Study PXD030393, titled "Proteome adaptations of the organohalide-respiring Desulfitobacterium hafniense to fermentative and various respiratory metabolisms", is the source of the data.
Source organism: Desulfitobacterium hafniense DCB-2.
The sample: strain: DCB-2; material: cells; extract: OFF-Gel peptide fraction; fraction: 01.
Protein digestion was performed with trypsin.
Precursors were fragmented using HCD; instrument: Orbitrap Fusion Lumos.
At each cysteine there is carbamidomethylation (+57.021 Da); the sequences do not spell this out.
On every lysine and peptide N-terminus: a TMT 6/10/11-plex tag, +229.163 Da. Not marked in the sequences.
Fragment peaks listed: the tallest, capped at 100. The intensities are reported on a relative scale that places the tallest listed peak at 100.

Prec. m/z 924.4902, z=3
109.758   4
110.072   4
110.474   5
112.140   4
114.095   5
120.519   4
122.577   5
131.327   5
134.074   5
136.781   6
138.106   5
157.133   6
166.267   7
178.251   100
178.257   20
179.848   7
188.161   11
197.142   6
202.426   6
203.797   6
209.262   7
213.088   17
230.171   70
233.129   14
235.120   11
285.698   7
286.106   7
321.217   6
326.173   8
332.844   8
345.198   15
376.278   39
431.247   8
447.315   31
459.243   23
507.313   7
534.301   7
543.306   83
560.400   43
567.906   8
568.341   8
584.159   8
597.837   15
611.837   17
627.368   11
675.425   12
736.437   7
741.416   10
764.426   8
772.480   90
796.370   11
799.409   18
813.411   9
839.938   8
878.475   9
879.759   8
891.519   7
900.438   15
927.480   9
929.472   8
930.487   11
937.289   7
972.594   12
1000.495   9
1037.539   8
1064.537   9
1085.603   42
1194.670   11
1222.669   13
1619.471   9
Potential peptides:
* DNPKGDHPYDSDTVPDLAK (99%)
Elemental formula: C113[13C]12H194N27[15N]3O40; Calculated monoisotopic mass: 2770.4382 Da; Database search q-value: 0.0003; Precursor neutral mass: 2770.449 Da
Interpreted peaks: 110.072 H immonium | 213.088 int. PD | 230.171 tag ion | 235.120 int. HP | 326.173 int. PDL | 345.198 b1 | 376.278 y1 | 431.247 a2 | 447.315 y2 | 459.243 b2 | 534.301 b6-H2O²⁺ | 543.306 b6²⁺ | 560.400 y3 | 611.837 b7²⁺ | 627.368 int. PKGD | 675.425 y4 | 764.426 int. PKGDH | 772.480 y5 | 799.409 b10²⁺ | 900.438 b12²⁺ | 972.594 y7 | 1000.495 b14²⁺ | 1085.603 b6 | 1194.670 a7 | 1222.669 b7